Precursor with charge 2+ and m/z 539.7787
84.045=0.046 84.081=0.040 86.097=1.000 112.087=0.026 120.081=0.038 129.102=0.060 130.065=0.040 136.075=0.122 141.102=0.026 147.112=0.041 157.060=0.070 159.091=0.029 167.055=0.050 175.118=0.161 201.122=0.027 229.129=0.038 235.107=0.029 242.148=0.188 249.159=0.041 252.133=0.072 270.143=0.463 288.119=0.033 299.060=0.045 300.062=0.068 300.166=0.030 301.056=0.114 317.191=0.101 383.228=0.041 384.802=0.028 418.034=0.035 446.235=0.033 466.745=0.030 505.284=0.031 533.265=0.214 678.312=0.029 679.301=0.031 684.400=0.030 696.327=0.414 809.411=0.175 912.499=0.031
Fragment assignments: 175.118 [y(1)]; 317.191 [y(3)]; 446.235 [y(4)]; 533.265 [y(5)]; 696.327 [y(6)]; 809.411 [y(7)]; 157.060 [b(1)]; 270.143 [b(2)]; 383.228 [b(3)]; 229.129 [y(2)-17]; 300.166 [y(3)-17]; 678.312 [y(6)-18]; 679.301 [y(6)-17]; 252.133 [b(2)-18]; 242.148 [a(2)]; 288.119 [internal-SEA]; 84.045 [imm E-18]; 86.097 [imm L/I]; 112.087 [imm R-17]; 136.075 [imm Y]
Peptide: [Formyl]-QLLYSEAAR
Posterior probability: 0.90
Molecular formula: C47H75N13O16
Theoretical neutral mass: 1077.5455 Da
Mass error: -2.4 ppm
Explained intensity: 80%
Backbone bonds with an ion: 7 of 8
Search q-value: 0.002
Taxon: Nitrospira moscoviensis
Measured neutral mass: 1077.543 Da
Order taken from the database: none

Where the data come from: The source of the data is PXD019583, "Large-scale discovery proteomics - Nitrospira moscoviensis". Species of origin: Nitrospira moscoviensis. Recorded for this sample: run type: fraction series; strain: M-1; genome: NZ_CP011801.1; material: cells; medium: NOB mineral salts medium with nitrite; setting: membrane bioreactor, steady state; extract: soluble protein fraction, high pH reversed-phase fractionated; fraction: high pH fraction 3. The digestion used trypsin. Analysis was carried out on Q Exactive.